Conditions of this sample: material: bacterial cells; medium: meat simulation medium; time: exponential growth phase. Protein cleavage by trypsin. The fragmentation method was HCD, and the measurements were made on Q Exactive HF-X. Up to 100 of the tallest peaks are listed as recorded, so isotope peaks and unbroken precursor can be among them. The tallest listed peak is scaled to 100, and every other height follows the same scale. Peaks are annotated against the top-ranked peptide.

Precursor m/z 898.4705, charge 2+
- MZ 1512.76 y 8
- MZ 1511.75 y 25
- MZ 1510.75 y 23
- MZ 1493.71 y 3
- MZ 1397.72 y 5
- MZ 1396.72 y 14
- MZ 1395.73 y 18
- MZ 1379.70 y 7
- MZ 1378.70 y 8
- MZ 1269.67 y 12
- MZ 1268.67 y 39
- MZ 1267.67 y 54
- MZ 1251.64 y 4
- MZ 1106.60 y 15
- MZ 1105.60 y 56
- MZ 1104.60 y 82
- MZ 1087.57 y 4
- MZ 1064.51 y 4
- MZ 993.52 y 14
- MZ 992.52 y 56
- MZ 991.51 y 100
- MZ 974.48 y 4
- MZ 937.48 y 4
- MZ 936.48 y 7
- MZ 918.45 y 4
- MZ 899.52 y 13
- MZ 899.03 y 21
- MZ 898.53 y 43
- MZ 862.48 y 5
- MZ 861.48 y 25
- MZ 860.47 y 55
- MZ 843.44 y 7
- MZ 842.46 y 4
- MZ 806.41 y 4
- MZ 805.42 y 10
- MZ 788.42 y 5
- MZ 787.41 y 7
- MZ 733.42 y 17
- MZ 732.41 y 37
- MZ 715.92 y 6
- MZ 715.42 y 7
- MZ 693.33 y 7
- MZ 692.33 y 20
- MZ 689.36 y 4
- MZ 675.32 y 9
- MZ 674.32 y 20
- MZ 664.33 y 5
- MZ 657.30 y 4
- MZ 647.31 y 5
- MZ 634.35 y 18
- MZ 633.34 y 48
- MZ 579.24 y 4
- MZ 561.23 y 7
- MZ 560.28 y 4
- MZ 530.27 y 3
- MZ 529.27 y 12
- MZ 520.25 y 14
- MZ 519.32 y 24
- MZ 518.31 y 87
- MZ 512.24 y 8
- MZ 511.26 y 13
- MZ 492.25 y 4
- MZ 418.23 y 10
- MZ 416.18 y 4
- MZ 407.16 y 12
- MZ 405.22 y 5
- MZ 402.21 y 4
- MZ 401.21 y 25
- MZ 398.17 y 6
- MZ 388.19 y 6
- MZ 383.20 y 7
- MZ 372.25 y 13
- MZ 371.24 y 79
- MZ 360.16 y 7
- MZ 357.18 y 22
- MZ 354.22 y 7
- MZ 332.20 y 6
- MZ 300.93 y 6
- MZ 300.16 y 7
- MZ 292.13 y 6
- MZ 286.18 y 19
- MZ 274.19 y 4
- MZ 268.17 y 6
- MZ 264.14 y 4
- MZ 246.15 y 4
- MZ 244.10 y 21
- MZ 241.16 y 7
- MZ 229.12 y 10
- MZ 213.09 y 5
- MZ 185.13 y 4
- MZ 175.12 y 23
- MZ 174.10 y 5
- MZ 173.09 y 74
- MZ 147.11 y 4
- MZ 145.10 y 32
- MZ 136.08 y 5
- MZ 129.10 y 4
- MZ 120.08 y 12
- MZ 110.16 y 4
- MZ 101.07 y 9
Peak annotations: 101.07: Q immonium, 120.08: F immonium, 136.08: Y immonium, 145.10: a2, 173.09: b2, 174.10: b2 M+1, 175.12: y1, 185.13: AL internal, 229.12: LD internal, 244.10: DQ internal, 264.14: QY-CO internal, 268.17: b3-H2O, 274.19: y2, 286.18: b3, 292.13: QY internal, 300.16: ALD internal, 354.22: y3-NH3, 357.18: LDQ internal, 360.16: DFP internal, 371.24: y3, 372.25: y3 M+1, 383.20: b4-H2O, 401.21: b4, 402.21: b4 M+1, 405.22: QYL internal, 407.16: DQY internal, 511.26: b5-H2O, 512.24: b5-NH3, 518.31: y4, 519.32: y4 M+1, 520.25: LDQY internal, 529.27: b5, 530.27: b5 M+1, 633.34: y5, 634.35: y5 M+1, 664.33: a6, 674.32: b6-H2O, 689.36: y11-H2O++, 692.33: b6, 693.33: b6 M+1, 732.41: y6, 733.42: y6 M+1, 787.41: b7-H2O, 788.42: b7-H2O M+1, 805.42: b7, 842.46: y7-H2O, 843.44: y7-NH3, 860.47: y7, 861.48: y7 M+1, 862.48: y7 M+2, 918.45: b8-H2O, 974.48: y8-NH3, 991.51: y8, 992.52: y8 M+1, 993.52: y8 M+2, 1087.57: y9-NH3, 1104.60: y9, 1105.60: y9 M+1, 1106.60: y9 M+2, 1267.67: y10, 1268.67: y10 M+1, 1269.67: y10 M+2, 1378.70: y11-NH3, 1379.70: y11-NH3 M+1, 1395.73: y11, 1396.72: y11 M+1, 1397.72: y11 M+2, 1493.71: y12-NH3, 1510.75: y12, 1511.75: y12 M+1, 1512.76: y12 M+2
Rank 1: TALDQYLMQVDFPVR (99%)
PTMs: none
Elemental formula: C81H126N20O24S
Cleavages seen: 13 of 14
Neutral mass: 1794.926 Da